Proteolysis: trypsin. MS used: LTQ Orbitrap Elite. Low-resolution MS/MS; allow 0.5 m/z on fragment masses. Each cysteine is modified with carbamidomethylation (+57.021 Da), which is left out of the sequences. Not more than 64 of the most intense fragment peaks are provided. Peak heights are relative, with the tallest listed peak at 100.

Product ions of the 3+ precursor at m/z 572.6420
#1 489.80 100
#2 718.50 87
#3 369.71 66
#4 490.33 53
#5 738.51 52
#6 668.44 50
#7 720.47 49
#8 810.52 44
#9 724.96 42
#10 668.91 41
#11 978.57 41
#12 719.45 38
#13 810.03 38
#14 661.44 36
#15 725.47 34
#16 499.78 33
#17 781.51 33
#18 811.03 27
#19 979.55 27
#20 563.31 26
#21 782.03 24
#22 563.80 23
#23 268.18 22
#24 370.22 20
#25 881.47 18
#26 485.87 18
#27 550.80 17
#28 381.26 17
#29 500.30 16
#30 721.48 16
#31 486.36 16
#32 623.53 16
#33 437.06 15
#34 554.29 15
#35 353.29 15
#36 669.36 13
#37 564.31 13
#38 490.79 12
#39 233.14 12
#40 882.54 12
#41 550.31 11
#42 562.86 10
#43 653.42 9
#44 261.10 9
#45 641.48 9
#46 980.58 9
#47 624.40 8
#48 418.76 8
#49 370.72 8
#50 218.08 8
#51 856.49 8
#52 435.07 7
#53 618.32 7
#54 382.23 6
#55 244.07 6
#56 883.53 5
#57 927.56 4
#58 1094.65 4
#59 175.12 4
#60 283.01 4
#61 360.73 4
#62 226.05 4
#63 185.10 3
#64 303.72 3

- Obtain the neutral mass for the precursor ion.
  1714.904 Da, where the mass equals 3 times (m/z − 1.00728).

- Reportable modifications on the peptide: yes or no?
  No reportable modification.

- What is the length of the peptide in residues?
  Length: 16 residues.

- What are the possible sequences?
  PGLINKDPYGSGWIAK (confidence 99%)

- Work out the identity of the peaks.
  218.08 y2+
268.18 b3+
353.29 a4+
369.71 b7++
381.26 b4+
489.80 y9++
499.78 b9++
562.86 b11-H2O++
623.53 b6+
624.40 b6+ 13C
661.44 y6+
668.44 y12++
718.50 y7+
719.45 y7+ 13C
720.47 b7-H2O+
724.96 y13++
738.51 b7+
781.51 y14++
810.03 y15++
881.47 y8+
882.54 y8+ 13C
978.57 y9+
979.55 y9+ 13C

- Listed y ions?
  y2, y6, y7, y8, y9, y12, y13, y14 and y15.

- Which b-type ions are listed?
  b3, b4, b6, b7 and b9.